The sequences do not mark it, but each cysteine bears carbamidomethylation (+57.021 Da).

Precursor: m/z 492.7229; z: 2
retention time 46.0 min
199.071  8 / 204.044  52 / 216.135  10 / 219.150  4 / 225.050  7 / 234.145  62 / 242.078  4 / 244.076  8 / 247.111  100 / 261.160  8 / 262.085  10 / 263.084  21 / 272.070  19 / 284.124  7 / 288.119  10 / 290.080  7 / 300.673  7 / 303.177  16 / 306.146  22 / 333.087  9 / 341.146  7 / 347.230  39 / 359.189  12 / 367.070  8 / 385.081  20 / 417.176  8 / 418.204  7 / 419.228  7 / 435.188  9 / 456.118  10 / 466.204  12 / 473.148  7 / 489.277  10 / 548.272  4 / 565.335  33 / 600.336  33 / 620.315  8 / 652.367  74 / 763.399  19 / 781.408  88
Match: (carb)-CESAFLSK
Estimated probability: 90%
Not ruled out: none
Mods: carbamylation on the N-terminus; Elemental formula: C41H65N11O15S; Calculated mass: 983.4382 Da; Precursor error: -7.1 ppm; Explained intensity: 56%; Organism: Homo sapiens; Neutral mass: 983.431 Da; Order not fixed by the main ion series: A4-F5, S7-K8
Fragment matches: y2 at 234.145, y3 at 347.230, y5 at 565.335, y6 at 652.367, y7 at 781.408, b1 at 204.044, b2 at 333.087, y2-H2O at 216.135, y7-H2O at 763.399, b4-H2O at 473.148, internal FL at 261.160, internal ESA at 288.119, internal SAF at 306.146, internal SAFL at 419.228, internal ESAF at 435.188

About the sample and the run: This one is from Homo sapiens. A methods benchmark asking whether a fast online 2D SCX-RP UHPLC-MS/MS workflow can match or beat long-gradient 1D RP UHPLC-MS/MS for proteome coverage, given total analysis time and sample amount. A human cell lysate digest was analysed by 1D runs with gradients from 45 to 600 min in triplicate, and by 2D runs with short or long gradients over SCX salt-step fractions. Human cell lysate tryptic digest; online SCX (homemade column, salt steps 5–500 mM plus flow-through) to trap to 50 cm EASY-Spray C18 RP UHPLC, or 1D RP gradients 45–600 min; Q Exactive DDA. Sample conditions: run type: fraction series; material: cell lysate tryptic digest; method: 2D SCX-RP UHPLC-MS/MS, short gradients; fraction: SCX flow-through. Enzyme: trypsin. Frag. method: HCD.